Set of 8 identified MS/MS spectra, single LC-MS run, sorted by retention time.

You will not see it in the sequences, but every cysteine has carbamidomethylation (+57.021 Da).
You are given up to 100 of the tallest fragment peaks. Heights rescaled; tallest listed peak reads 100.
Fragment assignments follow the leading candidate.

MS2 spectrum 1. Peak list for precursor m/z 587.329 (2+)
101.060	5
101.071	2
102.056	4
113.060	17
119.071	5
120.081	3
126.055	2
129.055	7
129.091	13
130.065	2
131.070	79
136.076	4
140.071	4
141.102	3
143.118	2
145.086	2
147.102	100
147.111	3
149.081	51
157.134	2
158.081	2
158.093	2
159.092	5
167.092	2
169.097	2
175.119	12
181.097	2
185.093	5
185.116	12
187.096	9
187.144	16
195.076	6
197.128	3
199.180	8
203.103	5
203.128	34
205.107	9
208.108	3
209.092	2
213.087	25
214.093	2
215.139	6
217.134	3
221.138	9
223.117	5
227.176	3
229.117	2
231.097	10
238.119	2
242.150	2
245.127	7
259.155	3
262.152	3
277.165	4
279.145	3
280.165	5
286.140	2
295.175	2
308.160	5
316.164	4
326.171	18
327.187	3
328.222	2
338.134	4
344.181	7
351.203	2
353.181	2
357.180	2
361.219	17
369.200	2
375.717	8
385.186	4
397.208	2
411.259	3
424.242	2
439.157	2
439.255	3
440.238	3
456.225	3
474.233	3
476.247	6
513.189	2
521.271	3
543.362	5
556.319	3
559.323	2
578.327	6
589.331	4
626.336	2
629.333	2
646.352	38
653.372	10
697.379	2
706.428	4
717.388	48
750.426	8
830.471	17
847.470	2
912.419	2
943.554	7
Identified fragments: 175.12 -> y1, 262.15 -> y2, 361.22 -> y3, 476.25 -> y4, 589.33 -> y5, 646.35 -> y6, 717.39 -> y7, 830.47 -> y8, 943.55 -> y9, 231.10 -> b2, 344.18 -> b3, 158.09 -> y1-NH3, 245.13 -> y2-NH3, 213.09 -> b2-H2O, 326.17 -> b3-H2O, 439.26 -> b4-H2O, 102.06 -> a1, 203.10 -> a2, 578.33 -> precursor-H2O^2, 242.15 -> internal-LAG, 286.14 -> internal-GLD, 328.22 -> internal-TLL, 357.18 -> internal-AGLD
Plausible peptides: {"ETLLAGLDVSR": 0.99}
Mods: none | Elemental formula: C50H88N14O18 | Explained intensity: 30%

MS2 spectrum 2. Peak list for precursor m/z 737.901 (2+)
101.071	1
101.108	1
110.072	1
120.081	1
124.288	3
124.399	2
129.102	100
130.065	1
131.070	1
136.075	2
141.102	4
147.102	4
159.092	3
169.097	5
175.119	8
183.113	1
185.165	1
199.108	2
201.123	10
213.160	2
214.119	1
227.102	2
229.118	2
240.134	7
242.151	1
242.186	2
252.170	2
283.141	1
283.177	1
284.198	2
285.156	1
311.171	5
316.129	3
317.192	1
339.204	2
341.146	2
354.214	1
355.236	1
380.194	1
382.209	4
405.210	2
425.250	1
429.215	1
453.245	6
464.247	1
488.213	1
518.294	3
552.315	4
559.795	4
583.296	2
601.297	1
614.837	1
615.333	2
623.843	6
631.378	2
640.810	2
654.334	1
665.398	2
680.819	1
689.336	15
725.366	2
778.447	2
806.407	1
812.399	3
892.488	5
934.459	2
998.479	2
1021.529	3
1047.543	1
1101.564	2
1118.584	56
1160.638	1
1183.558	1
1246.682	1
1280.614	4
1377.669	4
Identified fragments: 175.12 -> y1, 405.21 -> y3, 518.29 -> y4, 631.38 -> y5, 778.45 -> y6, 892.49 -> y7, 1021.53 -> y8, 1118.58 -> y9, 559.80 -> y9^2, 1246.68 -> y10, 623.84 -> y10^2, 229.12 -> b2, 1101.56 -> y9-NH3, 614.84 -> y10-H2O^2, 615.33 -> y10-NH3^2, 339.20 -> b3-H2O, 201.12 -> a2, 341.15 -> internal-PEN, 488.21 -> internal-PENF, 601.30 -> internal-PENFL, 101.11 -> imm. K, 120.08 -> imm. F
Plausible peptides: {"DLKPENFLLTER": 0.99}
Mods: none | Elemental formula: C66H107N17O21 | Explained intensity: 34%
Apparently also in the isolation window: WELLQQVDTSTR, 2+, precursor 738.38. Ions: 316.13 -> b2, 429.22 -> b3, 464.25 -> y4, 934.46 -> y8, 1047.54 -> y9

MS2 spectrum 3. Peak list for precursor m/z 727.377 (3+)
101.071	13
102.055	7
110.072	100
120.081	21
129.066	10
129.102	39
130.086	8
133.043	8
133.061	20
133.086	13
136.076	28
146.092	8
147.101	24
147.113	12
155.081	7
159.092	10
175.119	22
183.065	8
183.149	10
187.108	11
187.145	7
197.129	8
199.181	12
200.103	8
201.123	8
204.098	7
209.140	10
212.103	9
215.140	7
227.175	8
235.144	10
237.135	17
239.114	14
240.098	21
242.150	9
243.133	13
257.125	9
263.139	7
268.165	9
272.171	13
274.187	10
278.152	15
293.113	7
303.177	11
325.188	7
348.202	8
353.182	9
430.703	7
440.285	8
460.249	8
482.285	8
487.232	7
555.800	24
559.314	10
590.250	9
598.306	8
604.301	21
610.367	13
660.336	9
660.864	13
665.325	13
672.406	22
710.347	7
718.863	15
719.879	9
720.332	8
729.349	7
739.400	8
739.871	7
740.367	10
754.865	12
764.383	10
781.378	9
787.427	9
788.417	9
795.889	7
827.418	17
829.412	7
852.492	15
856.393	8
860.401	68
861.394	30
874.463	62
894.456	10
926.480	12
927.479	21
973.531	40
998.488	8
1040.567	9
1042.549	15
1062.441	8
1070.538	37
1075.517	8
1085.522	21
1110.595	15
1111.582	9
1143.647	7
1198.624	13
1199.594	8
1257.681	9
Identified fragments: 175.12 -> y1, 460.25 -> y4, 559.31 -> y5, 672.41 -> y6, 787.43 -> y7, 874.46 -> y8, 973.53 -> y9, 1110.60 -> y10, 555.80 -> y10^2, 660.86 -> y12^2, 598.31 -> b8, 860.40 -> b10, 430.70 -> b10^2, 1070.54 -> b12, 604.30 -> b13^2, 754.87 -> b16^2, 1042.55 -> a12, 200.10 -> internal-AGA, 257.13 -> internal-GAAG, 348.20 -> internal-PLH, 110.07 -> imm. H, 120.08 -> imm. F
Plausible peptides: {"RAGAAGGGFDPLHVSDIVSPTR": 0.90}
Mods: none | Elemental formula: C94H150N30O30 | Explained intensity: 38%

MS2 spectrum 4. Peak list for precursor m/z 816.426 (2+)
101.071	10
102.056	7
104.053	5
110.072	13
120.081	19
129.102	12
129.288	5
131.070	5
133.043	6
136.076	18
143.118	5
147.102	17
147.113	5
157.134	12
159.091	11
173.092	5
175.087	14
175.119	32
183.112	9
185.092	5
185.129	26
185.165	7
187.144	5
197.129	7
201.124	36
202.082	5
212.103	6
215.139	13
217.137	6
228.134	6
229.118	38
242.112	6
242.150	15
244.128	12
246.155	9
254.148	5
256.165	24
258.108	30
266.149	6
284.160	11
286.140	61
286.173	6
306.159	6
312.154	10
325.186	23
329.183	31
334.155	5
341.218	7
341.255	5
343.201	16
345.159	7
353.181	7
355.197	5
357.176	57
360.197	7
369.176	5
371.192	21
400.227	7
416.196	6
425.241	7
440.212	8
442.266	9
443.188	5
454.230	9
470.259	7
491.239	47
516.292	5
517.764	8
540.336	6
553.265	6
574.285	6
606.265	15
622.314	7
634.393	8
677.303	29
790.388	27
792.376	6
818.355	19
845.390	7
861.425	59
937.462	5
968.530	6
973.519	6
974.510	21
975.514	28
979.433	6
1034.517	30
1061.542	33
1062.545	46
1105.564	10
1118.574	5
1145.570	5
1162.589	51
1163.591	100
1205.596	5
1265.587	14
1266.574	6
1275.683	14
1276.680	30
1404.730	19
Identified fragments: 175.12 -> y1, 246.16 -> y2, 360.20 -> y3, 491.24 -> y4, 606.27 -> y5, 677.30 -> y6, 790.39 -> y7, 861.43 -> y8, 974.51 -> y9, 1061.54 -> y10, 1162.59 -> y11, 1275.68 -> y12, 229.12 -> b2, 286.14 -> b3, 357.18 -> b4, 470.26 -> b5, 1145.57 -> y11-NH3, 201.12 -> a2, 329.18 -> a4, 442.27 -> a5, 242.15 -> internal-GAI, 256.17 -> internal-ALA, 258.11 -> internal-EGA, 343.20 -> internal-GAIT, 371.19 -> internal-EGAI, 102.06 -> imm. E, 104.05 -> imm. M
Plausible peptides: {"VEGAITSIALADMNAR": 0.99}
Mods: none | Elemental formula: C68H118N20O24S | Explained intensity: 46%

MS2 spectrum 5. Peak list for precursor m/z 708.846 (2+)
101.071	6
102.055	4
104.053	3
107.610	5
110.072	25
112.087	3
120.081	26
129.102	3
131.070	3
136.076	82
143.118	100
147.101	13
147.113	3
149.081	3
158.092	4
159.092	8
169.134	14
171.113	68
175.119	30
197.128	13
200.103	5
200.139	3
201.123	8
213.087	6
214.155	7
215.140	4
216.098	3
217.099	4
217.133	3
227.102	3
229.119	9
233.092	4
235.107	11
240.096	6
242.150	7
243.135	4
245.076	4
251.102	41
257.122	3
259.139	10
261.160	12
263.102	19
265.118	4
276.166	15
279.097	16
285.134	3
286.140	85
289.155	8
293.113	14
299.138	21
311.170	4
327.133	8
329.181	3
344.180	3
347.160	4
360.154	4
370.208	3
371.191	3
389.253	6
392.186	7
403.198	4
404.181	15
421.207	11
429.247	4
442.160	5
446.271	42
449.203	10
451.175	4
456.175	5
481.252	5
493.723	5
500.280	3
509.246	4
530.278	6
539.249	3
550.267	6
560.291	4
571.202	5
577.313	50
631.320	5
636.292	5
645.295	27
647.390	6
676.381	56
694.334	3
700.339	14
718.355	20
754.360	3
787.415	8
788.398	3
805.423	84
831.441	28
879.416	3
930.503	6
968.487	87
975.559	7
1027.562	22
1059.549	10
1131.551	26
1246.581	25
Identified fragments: 175.12 -> y1, 276.17 -> y2, 389.25 -> y3, 446.27 -> y4, 577.31 -> y5, 676.38 -> y6, 805.42 -> y7, 968.49 -> y8, 1131.55 -> y9, 1246.58 -> y10, 171.11 -> b2, 286.14 -> b3, 449.20 -> b4, 158.09 -> y1-NH3, 259.14 -> y2-NH3, 429.25 -> y4-NH3, 560.29 -> y5-NH3, 787.42 -> y7-H2O, 788.40 -> y7-NH3, 143.12 -> a2, 421.21 -> a4, 197.13 -> internal-LT-H2O, 201.12 -> internal-LD-CO, 215.14 -> internal-LT, 229.12 -> internal-LD, 251.10 -> internal-DY-CO, 265.12 -> internal-YE-CO, 279.10 -> internal-DY, 293.11 -> internal-YE, 299.14 -> internal-YY-CO, 327.13 -> internal-YY, 403.20 -> internal-MGLT, 442.16 -> internal-DYY, 456.18 -> internal-YYE, 571.20 -> internal-DYYE, 102.06 -> imm. E, 104.05 -> imm. M, 112.09 -> imm. R-NH3, 136.08 -> imm. Y
Plausible peptides: {"GLDYYEVMGLTR": 0.99}
Mods: none | Elemental formula: C63H97N15O20S | Explained intensity: 68%

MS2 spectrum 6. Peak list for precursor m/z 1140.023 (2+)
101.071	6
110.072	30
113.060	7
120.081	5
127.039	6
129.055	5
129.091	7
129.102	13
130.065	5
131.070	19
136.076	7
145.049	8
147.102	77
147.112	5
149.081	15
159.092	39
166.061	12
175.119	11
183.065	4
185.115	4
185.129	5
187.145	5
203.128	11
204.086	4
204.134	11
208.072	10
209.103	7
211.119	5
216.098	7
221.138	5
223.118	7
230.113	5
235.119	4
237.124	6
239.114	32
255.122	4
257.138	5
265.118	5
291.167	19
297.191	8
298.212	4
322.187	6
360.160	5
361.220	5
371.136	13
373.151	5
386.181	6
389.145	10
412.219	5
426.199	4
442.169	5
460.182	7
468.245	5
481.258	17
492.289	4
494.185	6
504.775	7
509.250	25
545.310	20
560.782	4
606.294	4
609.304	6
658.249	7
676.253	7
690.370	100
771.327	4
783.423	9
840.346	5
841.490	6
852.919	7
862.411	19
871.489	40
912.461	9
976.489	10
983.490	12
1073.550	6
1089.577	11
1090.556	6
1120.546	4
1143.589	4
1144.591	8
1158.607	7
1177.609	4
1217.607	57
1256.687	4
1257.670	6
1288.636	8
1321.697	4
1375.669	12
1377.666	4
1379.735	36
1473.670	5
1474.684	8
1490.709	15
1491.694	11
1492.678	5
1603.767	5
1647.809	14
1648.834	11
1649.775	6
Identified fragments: 175.12 -> y1, 322.19 -> y2, 492.29 -> y4, 783.42 -> y6, 912.46 -> y7, 983.49 -> y8, 1120.55 -> y9, 1217.61 -> y10, 609.30 -> y10^2, 1288.64 -> y11, 1375.67 -> y12, 1490.71 -> y13, 1603.77 -> y14, 852.92 -> y15^2, 389.15 -> b3, 460.18 -> b4, 676.25 -> b6, 1473.67 -> y13-NH3, 371.14 -> b3-H2O, 442.17 -> b4-H2O, 658.25 -> b6-H2O, 771.33 -> b7-H2O, 373.15 -> internal-WAD, 101.07 -> imm. Q, 110.07 -> imm. H, 120.08 -> imm. F, 136.08 -> imm. Y, 159.09 -> imm. W, 1474.68 -> y13-NH3+i
Plausible peptides: {"DSWADTIDSAPHAEYQAVFR": 0.99}
Mods: none | Elemental formula: C101H143N27O34 | Explained intensity: 29%

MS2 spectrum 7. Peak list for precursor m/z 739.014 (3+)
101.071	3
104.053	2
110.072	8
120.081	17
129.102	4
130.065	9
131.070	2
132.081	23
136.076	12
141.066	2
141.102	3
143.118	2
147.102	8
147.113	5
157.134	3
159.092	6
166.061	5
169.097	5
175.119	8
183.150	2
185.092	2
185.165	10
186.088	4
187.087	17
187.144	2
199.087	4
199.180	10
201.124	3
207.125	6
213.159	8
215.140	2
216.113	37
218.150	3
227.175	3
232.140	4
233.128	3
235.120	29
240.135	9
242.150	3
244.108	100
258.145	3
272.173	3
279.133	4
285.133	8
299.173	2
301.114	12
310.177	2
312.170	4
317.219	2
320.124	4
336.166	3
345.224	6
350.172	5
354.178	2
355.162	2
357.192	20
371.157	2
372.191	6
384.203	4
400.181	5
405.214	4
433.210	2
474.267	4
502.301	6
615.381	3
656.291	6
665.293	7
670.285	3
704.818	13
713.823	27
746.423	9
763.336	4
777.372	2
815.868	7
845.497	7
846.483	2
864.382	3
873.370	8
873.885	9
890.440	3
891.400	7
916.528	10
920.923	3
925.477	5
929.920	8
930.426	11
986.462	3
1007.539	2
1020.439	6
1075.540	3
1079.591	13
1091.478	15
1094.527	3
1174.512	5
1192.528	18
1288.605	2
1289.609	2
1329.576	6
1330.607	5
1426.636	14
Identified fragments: 175.12 -> y1, 232.14 -> y2, 345.22 -> y3, 474.27 -> y4, 763.34 -> y6, 891.40 -> y7, 1020.44 -> y8, 1091.48 -> y9, 1192.53 -> y10, 1329.58 -> y11, 665.29 -> y11^2, 1426.64 -> y12, 713.82 -> y12^2, 815.87 -> y14^2, 873.37 -> y15^2, 929.92 -> y16^2, 986.46 -> y17^2, 244.11 -> b2, 357.19 -> b3, 1174.51 -> y10-H2O, 656.29 -> y11-H2O^2, 704.82 -> y12-H2O^2, 864.38 -> y15-H2O^2, 920.92 -> y16-H2O^2, 216.11 -> a2, 199.18 -> internal-LL-CO, 207.13 -> internal-PH-CO, 227.18 -> internal-LL, 235.12 -> internal-PH, 320.12 -> internal-DGF, 336.17 -> internal-PHT, 433.21 -> internal-LDGF, 101.07 -> imm. Q, 110.07 -> imm. H, 120.08 -> imm. F, 159.09 -> imm. W, 930.43 -> y16^2+i
Plausible peptides: {"GWLLDGFPHTAEQCEELGR": 0.99}
Mods: only the fixed ones | Elemental formula: C97H143N27O31S | Explained intensity: 58%
Apparently also in the isolation window: GGADVYAVMLGQVAK, 2+, precursor 739.89. Ions: 147.11 -> y1, 186.09 -> b3, 218.15 -> y2, 301.11 -> b4, 317.22 -> y3, 400.18 -> b5, 502.30 -> y5, 615.38 -> y6, 746.42 -> y7, 916.53 -> y9, 1079.59 -> y10

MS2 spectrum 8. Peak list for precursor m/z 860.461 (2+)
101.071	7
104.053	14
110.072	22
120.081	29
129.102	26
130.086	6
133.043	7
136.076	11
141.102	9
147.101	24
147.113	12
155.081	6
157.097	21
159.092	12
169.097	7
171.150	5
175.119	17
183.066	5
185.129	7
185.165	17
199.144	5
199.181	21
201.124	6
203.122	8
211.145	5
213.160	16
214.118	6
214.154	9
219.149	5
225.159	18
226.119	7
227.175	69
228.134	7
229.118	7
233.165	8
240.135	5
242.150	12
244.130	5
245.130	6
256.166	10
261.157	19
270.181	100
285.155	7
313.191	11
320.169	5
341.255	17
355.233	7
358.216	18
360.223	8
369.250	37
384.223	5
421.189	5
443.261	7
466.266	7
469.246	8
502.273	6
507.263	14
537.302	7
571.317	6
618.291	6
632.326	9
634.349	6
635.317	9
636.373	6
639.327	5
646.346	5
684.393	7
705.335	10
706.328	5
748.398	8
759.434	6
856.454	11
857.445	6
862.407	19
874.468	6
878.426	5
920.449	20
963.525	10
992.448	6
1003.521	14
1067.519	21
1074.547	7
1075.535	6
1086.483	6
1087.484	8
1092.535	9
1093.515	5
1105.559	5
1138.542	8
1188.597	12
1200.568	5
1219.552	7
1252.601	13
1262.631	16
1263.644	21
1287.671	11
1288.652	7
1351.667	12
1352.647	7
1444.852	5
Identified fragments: 147.11 -> y1, 261.16 -> y2, 360.22 -> y3, 507.26 -> y4, 635.32 -> y5, 748.40 -> y6, 920.45 -> y8, 1067.52 -> y9, 1138.54 -> y10, 1252.60 -> y11, 1351.67 -> y12, 157.10 -> b2, 270.18 -> b3, 369.25 -> b4, 130.09 -> y1-NH3, 244.13 -> y2-NH3, 443.26 -> y4-CH4SO, 571.32 -> y5-CH4SO, 618.29 -> y5-NH3, 856.45 -> y8-CH4SO, 1003.52 -> y9-CH4SO, 1188.60 -> y11-CH4SO, 1287.67 -> y12-CH4SO, 636.37 -> b7-NH3, 129.10 -> a2, 341.26 -> a4, 285.16 -> internal-VNA, 384.22 -> internal-VVNA, 101.07 -> imm. Q, 104.05 -> imm. M, 120.08 -> imm. F
Plausible peptides: {"GVLVVNAFGDIQM[+15.9949]VNK": 0.99}
Mods: oxidation on M13 | Elemental formula: C76H126N20O23S | Explained intensity: 42%

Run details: Biological source: Chlamydomonas reinhardtii. The sample: strain: 21gr (CC-1690, mt+); genotype: wild type; material: cilia. The digestion used trypsin. Acquisition details: instrument Q Exactive HF, fragmentation HCD.